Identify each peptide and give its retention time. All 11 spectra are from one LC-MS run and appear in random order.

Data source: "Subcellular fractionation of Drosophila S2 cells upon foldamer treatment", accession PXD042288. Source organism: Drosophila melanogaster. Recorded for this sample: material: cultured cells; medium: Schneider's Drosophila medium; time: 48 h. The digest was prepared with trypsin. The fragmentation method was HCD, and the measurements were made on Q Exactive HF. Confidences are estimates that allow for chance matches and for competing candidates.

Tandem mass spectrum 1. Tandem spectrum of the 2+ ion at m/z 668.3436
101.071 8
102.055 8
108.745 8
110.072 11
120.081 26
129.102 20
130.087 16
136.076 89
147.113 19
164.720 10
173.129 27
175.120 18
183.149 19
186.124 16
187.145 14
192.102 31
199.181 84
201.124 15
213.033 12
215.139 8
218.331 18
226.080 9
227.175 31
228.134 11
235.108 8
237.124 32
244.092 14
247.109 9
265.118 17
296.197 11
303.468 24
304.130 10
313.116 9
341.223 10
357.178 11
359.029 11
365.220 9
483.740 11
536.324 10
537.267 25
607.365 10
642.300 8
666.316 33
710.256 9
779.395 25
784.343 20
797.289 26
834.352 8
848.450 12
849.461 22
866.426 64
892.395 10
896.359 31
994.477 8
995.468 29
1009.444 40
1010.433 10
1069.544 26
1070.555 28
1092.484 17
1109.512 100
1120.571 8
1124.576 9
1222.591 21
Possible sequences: {"ILNESIENFEK": "very strong, 99%"}
Labelled peaks:
147.11,y(1)
537.27,y(4)
666.32,y(5)
779.40,y(6)
866.43,y(7)
995.47,y(8)
1109.51,y(9)
1222.59,y(10)
227.18,b(2)
341.22,b(3)
129.10,y(1)-H2O
130.09,y(1)-NH3
1092.48,y(9)-NH3
199.18,a(2)
357.18,LNE internal
102.06,immonium E
120.08,immonium F
tR = 45.6 min

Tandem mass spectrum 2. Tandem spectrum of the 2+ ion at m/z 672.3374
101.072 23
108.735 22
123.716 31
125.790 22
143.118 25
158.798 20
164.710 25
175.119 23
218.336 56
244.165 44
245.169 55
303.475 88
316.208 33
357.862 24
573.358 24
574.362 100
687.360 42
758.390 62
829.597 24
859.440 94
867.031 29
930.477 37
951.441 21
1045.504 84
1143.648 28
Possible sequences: {"GLQDATAQQQQR": "very strong, 99%"}
Labelled peaks:
175.12,y(1)
687.36,y(5)
758.39,y(6)
859.44,y(7)
930.48,y(8)
1045.50,y(9)
143.12,a(2)
101.07,immonium Q
tR = 25.6 min

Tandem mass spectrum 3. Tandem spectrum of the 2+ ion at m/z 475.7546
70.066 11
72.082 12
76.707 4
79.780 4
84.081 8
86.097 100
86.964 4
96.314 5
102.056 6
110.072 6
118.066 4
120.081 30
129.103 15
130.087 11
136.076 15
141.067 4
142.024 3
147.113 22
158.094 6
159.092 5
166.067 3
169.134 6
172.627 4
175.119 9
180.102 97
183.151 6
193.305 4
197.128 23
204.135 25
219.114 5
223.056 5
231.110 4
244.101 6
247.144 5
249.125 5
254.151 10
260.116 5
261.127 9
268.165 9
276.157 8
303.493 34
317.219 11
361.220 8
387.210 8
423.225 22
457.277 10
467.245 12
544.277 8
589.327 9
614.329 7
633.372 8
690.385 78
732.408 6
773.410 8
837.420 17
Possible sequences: {"LM(ox)GPLFEK": "very strong, 99%"}
Labelled peaks:
147.11,y(1)
276.16,y(2)
423.23,y(3)
690.39,y(6)
837.42,y(7)
261.13,b(2)
129.10,y(1)-H2O
130.09,y(1)-NH3
197.13,b(2)-CH4SO
254.15,b(3)-CH4SO
467.25,parent-NH3²⁺
268.17,GPL internal
70.07,immonium P
84.08,immonium K-NH3
86.10,immonium L/I
102.06,immonium E
120.08,immonium F
tR = 40.3 min

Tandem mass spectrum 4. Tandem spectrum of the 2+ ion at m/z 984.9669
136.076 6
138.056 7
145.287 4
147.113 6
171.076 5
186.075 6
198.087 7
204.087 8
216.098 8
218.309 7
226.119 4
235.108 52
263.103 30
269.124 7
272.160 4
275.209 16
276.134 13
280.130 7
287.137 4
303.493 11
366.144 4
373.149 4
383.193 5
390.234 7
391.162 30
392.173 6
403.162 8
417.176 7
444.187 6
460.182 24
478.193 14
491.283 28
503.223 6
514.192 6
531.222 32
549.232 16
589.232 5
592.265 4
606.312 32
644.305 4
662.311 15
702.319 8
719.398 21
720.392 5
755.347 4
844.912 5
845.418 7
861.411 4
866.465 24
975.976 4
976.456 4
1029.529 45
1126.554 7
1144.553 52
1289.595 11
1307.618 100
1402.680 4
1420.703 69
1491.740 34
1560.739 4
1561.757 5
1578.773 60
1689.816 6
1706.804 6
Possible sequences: {"DFQSALYDYFIDTDKK": "very strong, 99%"}
Labelled peaks:
147.11,y(1)
275.21,y(2)
390.23,y(3)
491.28,y(4)
606.31,y(5)
719.40,y(6)
866.47,y(7)
1029.53,y(8)
1144.55,y(9)
1307.62,y(10)
1420.70,y(11)
1491.74,y(12)
1578.77,y(13)
263.10,b(2)
391.16,b(3)
478.19,b(4)
549.23,b(5)
662.31,b(6)
1126.55,y(9)-H2O
1402.68,y(11)-H2O
1561.76,y(13)-NH3
1689.82,y(14)-NH3
844.91,y(14)-H2O²⁺
373.15,b(3)-H2O
460.18,b(4)-H2O
531.22,b(5)-H2O
644.31,b(6)-H2O
235.11,a(2)
976.46,parent-NH3²⁺
198.09,QS-H2O internal
216.10,QS internal
269.12,QSA-H2O internal
272.16,SAL internal
276.13,FQ internal
287.14,QSA internal
589.23,YDYF internal
136.08,immonium Y
845.42,y(14)-H2O²⁺ 13C
tR = 62.2 min

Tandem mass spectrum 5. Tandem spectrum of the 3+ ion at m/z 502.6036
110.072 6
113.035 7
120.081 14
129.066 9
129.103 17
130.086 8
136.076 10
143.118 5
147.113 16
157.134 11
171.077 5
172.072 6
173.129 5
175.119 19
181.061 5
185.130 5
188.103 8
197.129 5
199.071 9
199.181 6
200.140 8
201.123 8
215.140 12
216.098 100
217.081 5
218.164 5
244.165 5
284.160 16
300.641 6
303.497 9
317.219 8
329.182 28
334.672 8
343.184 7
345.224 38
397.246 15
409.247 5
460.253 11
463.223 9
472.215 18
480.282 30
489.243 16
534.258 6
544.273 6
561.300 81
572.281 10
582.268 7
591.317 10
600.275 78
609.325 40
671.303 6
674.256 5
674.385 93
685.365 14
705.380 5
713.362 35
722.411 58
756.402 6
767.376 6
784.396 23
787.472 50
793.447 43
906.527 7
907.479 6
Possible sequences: {"ERGEQLAIEYGIK": "very strong, 99%"}
Labelled peaks:
147.11,y(1)
317.22,y(3)
480.28,y(4)
609.33,y(5)
722.41,y(6)
793.45,y(7)
906.53,y(8)
472.22,b(4)
600.28,b(5)
300.64,b(5)²⁺
713.36,b(6)
784.40,b(7)
129.10,y(1)-H2O
130.09,y(1)-NH3
591.32,y(5)-H2O
705.38,y(6)-NH3
582.27,b(5)-H2O
767.38,b(7)-NH3
572.28,a(5)
685.37,a(6)
756.40,a(7)
136.08,immonium Y
tR = 41.4 min

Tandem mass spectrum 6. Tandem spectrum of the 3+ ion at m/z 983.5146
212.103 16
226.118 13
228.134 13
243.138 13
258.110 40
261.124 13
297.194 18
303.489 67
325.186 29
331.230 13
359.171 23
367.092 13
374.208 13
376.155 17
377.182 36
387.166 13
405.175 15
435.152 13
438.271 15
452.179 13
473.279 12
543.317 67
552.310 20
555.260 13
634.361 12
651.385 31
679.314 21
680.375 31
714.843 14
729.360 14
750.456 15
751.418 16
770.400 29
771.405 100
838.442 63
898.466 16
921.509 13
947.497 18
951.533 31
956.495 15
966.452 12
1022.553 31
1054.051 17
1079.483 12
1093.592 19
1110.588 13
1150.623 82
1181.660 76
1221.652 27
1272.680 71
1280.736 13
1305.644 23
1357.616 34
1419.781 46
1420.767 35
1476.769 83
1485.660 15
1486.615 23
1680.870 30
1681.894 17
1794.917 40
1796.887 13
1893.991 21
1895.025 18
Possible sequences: {"EAGFPAGVINVVNGFGPTAGAAISAHPDIAK": "very strong, 99%"}
Labelled peaks:
331.23,y(3)
543.32,y(5)
680.38,y(6)
751.42,y(7)
838.44,y(8)
951.53,y(9)
1022.55,y(10)
1093.59,y(11)
1150.62,y(12)
1221.65,y(13)
1419.78,y(15)
1476.77,y(16)
1680.87,y(18)
1794.92,y(19)
1893.99,y(20)
947.50,y(20)²⁺
1054.05,y(22)²⁺
1110.59,y(23)²⁺
1272.68,y(27)²⁺
258.11,b(3)
405.18,b(4)
729.36,b(8)
956.50,b(10)
387.17,b(4)-H2O
555.26,b(6)-H2O
377.18,a(4)
226.12,PAG internal
228.13,IN internal
325.19,PAGV internal
359.17,GFGP internal
438.27,PAGVI internal
552.31,PAGVIN internal
tR = 61.2 min

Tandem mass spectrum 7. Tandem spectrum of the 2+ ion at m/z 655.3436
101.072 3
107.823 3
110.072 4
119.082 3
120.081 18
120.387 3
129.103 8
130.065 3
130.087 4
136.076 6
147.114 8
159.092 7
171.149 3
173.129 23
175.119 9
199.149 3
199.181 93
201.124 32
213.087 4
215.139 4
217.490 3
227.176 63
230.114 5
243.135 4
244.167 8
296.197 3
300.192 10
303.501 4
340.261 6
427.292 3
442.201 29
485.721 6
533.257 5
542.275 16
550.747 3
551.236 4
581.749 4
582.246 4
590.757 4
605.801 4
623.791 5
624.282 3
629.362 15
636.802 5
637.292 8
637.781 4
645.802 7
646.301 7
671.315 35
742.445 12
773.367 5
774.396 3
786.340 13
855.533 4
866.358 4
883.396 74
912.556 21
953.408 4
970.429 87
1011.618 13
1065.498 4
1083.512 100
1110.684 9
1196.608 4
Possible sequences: {"LIISPDEGFYR": "very strong, 99%"}
Labelled peaks:
175.12,y(1)
542.28,y(4)
671.32,y(5)
786.34,y(6)
883.40,y(7)
442.20,y(7)²⁺
970.43,y(8)
485.72,y(8)²⁺
1083.51,y(9)
1196.61,y(10)
227.18,b(2)
340.26,b(3)
427.29,b(4)
953.41,y(8)-NH3
1065.50,y(9)-H2O
533.26,y(9)-H2O²⁺
199.18,a(2)
213.09,PD internal
120.08,immonium F
136.08,immonium Y
Probably mixed in: TVVVGLIGPNITK [z=2] - y(1) 147.11, b(2) 201.12, b(3) 300.19, y(6) 629.36, y(7) 742.45, y(8) 855.53, y(9) 912.56, y(10) 1011.62, y(11) 1110.68
tR = 51.4 min

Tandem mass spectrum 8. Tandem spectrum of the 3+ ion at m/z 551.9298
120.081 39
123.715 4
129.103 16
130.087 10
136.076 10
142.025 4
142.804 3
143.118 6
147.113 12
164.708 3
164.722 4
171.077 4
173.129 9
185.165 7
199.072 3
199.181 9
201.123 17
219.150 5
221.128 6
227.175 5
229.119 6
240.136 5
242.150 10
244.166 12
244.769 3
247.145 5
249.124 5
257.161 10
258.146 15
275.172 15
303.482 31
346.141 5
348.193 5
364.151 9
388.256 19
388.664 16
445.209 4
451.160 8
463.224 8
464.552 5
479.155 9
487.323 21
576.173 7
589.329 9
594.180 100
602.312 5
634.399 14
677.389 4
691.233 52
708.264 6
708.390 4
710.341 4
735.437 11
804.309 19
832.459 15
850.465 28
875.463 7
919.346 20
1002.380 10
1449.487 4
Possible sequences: {"(pyro)-QDDHDPIDTFVIQK": "very strong, 99%"}
Labelled peaks:
147.11,y(1)
275.17,y(2)
388.26,y(3)
487.32,y(4)
244.17,y(4)²⁺
634.40,y(5)
735.44,y(6)
850.47,y(7)
479.16,b(4)
594.18,b(5)
691.23,b(6)
919.35,b(8)
129.10,y(1)-H2O
130.09,y(1)-NH3
257.16,y(2)-H2O
258.15,y(2)-NH3
832.46,y(7)-H2O
576.17,b(5)-H2O
1002.38,b(9)-H2O
199.07,a(2)
451.16,a(4)
201.12,ID-CO internal
219.15,FV-CO internal
221.13,TF-CO internal
229.12,ID internal
242.15,IQ internal
247.15,FV internal
249.12,TF internal
346.14,DTF-H2O internal
348.19,TFV internal
364.15,DTF internal
120.08,immonium F
tR = 54.3 min

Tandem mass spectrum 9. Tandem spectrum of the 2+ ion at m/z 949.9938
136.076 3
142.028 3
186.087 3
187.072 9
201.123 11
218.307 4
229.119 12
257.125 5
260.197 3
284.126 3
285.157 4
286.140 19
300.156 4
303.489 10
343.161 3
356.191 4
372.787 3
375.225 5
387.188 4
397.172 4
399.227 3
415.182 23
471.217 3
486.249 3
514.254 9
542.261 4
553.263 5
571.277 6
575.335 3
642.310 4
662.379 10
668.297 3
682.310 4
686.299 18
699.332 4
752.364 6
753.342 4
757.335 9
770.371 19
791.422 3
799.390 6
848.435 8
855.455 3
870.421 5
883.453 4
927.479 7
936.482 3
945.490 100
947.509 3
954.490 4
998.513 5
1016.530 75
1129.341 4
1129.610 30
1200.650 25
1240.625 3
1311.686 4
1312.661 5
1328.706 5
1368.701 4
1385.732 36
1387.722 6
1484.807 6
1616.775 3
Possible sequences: {"DLGEVGQAIAPGESSIDLK": "very strong, 99%"}
Labelled peaks:
260.20,y(2)
375.23,y(3)
575.34,y(5)
662.38,y(6)
791.42,y(7)
848.44,y(8)
945.49,y(9)
1016.53,y(10)
1129.61,y(11)
1200.65,y(12)
1328.71,y(13)
1385.73,y(14)
1484.81,y(15)
229.12,b(2)
286.14,b(3)
415.18,b(4)
514.25,b(5)
571.28,b(6)
699.33,b(7)
770.37,b(8)
883.45,b(9)
954.49,b(10)
927.48,y(9)-H2O
998.51,y(10)-H2O
1311.69,y(13)-NH3
1368.70,y(14)-NH3
397.17,b(4)-H2O
553.26,b(6)-H2O
682.31,b(7)-NH3
752.36,b(8)-H2O
753.34,b(8)-NH3
936.48,b(10)-H2O
201.12,a(2)
387.19,a(4)
855.46,a(9)
186.09,GQ internal
187.07,GE internal
257.13,GQA internal
284.13,PGE internal
285.16,VGQ internal
300.16,LGE internal
343.16,GEVG internal
356.19,VGQA internal
399.23,LGEV internal
tR = 54.9 min

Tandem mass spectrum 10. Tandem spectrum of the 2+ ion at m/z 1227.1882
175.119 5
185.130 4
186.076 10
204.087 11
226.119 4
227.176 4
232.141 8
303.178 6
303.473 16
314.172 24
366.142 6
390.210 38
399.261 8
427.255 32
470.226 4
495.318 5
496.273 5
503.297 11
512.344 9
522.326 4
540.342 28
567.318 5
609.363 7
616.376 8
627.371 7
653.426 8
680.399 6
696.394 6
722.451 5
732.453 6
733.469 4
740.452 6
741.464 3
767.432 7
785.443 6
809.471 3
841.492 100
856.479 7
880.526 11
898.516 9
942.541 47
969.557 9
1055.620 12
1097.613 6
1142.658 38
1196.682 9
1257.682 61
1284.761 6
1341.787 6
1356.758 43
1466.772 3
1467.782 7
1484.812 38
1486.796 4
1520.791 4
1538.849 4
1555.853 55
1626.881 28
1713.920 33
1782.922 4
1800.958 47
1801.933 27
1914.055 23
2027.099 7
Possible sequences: {"IAEILLSSAAQVDSLTPQLISAGR": "very strong, 99%"}
Labelled peaks:
175.12,y(1)
232.14,y(2)
303.18,y(3)
390.21,y(4)
503.30,y(5)
616.38,y(6)
841.49,y(8)
942.54,y(9)
1055.62,y(10)
1142.66,y(11)
1257.68,y(12)
1356.76,y(13)
1484.81,y(14)
1555.85,y(15)
1626.88,y(16)
1713.92,y(17)
1800.96,y(18)
1914.06,y(19)
2027.10,y(20)
185.13,b(2)
314.17,b(3)
427.26,b(4)
540.34,b(5)
653.43,b(6)
740.45,b(7)
898.52,b(9)
969.56,b(10)
1097.61,b(11)
1196.68,b(12)
1466.77,y(14)-H2O
1467.78,y(14)-NH3
1782.92,y(18)-H2O
522.33,b(5)-H2O
722.45,b(7)-H2O
809.47,b(8)-H2O
880.53,b(9)-H2O
399.26,a(4)
512.34,a(5)
226.12,PQ internal
227.18,IL internal
tR = 64.1 min

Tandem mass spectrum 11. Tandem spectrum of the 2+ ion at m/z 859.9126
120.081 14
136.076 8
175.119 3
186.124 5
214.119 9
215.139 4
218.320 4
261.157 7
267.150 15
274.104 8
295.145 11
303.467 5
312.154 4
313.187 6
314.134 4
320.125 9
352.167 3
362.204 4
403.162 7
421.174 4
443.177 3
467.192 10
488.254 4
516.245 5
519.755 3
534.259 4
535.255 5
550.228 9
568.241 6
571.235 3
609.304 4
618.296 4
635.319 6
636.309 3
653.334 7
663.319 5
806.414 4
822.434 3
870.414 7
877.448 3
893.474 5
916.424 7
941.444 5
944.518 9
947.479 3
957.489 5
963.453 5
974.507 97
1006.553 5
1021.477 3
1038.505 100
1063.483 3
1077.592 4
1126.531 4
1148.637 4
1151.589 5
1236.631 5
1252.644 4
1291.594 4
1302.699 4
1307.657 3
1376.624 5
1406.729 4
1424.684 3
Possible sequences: {"FFGDTIPAGGFVSM(ox)TR": "very strong, 99%"}
Labelled peaks:
175.12,y(1)
609.30,y(5)
870.41,y(8)
941.44,y(9)
1038.51,y(10)
519.76,y(10)²⁺
1151.59,y(11)
1252.64,y(12)
1424.68,y(14)
295.15,b(2)
352.17,b(3)
467.19,b(4)
568.24,b(5)
963.45,b(10)
806.41,y(8)-CH4SO
877.45,y(9)-CH4SO
974.51,y(10)-CH4SO
1021.48,y(10)-NH3
550.23,b(5)-H2O
663.32,b(6)-H2O
267.15,a(2)
215.14,TI internal
274.10,GDT internal
320.13,FGD internal
421.17,FGDT internal
120.08,immonium F
tR = 55.5 min